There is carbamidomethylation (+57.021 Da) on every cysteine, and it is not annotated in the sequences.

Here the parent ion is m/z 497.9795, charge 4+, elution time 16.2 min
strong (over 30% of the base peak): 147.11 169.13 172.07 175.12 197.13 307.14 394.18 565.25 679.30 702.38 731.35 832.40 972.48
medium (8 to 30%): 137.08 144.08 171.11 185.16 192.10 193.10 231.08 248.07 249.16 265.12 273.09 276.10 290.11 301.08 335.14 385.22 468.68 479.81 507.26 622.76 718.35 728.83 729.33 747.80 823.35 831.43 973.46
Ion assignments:
144.08: a2
147.11: y1
169.13: internal PV-CO
172.07: b2
197.13: internal PV
248.07: internal SC
265.12: internal YT
290.11: y2-NH3
307.14: y2
335.14: b3
394.18: y3
507.26: y4
565.25: y9 2+
622.76: y10 2+
679.30: y11 2+
728.83: y12 2+
729.33: y12 2+ M+1
731.35: y6
832.40: y7
Ranked matches:
  NGYTPVLDCHTSHISCK | near certain
Elemental formula: C83H129N25O28S2
Theoretical neutral mass: 1987.8880 Da
Bond coverage: 12 of 16
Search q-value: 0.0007

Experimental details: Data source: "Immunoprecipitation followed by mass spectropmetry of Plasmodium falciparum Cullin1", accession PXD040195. Sample origin: Plasmodium falciparum 3D7. Conditions of this sample: material: parasite lysate (asexual erythrocytic stages); genotype: PfCullin-1 GFP knock-in; treatment: GFP-Trap immunoprecipitation; time: asynchronous culture; medium: RPMI 1640-albumax with human erythrocytes; extract: GFP-Trap eluate, in-gel tryptic digest. The proteins were cleaved with trypsin. The measurements used Q Exactive HF as the mass spectrometer and HCD for fragmentation.